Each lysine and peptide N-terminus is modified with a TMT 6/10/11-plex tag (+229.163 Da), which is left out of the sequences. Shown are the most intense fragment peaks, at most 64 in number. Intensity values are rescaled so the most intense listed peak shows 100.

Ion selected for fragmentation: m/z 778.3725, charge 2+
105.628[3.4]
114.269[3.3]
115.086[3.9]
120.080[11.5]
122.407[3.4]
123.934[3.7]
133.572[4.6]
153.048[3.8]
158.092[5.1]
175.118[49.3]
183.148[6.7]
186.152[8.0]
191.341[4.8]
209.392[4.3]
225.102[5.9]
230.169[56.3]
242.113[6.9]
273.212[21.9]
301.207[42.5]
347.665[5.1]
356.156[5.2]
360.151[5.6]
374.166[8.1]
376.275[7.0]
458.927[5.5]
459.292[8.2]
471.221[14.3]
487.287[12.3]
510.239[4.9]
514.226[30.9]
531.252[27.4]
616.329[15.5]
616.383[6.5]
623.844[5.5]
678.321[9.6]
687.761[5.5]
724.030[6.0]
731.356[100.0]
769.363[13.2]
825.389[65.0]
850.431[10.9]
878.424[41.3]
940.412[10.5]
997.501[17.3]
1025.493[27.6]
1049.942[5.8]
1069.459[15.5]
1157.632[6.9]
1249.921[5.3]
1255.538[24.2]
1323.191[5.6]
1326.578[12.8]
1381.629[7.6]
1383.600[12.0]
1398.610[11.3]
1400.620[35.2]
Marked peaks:
175.118 → y1
531.252 → y5
678.321 → y6
825.389 → y7
940.412 → y8
1069.459 → y9
1255.538 → y10
301.207 → b1
487.287 → b2
616.329 → b3
731.356 → b4
878.424 → b5
1025.493 → b6
1381.629 → b10
158.092 → y1-NH3
360.151 → y3-NH3
514.226 → y5-NH3
273.212 → a1
459.292 → a2
850.431 → a5
997.501 → a6
769.363 → precursor-H2O++
242.113 → internal PGS
120.080 → imm. F
230.169 → intact tag
Call: AWEDFFPGSDR
Chance of being right: 0.99
Other possibilities: none
PTMs: only the fixed ones
Formula: C69[13C]4H99N16[15N]O21
Mass error: -0.1 ppm
Intensity explained: 74%
Protein match: PRA1 family protein (ARL6IP5, A0A8C0MNQ9)
Position in protein: 10-20
Measured neutral mass: 1554.730 Da

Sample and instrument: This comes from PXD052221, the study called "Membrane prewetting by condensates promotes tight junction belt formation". Sample species: Canis lupus familiaris. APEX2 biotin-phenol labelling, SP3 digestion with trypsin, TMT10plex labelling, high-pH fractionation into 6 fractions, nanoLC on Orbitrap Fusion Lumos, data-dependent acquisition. Sample conditions: strain: MDCK-II. Protease used: trypsin. Data acquired on Orbitrap Fusion Lumos.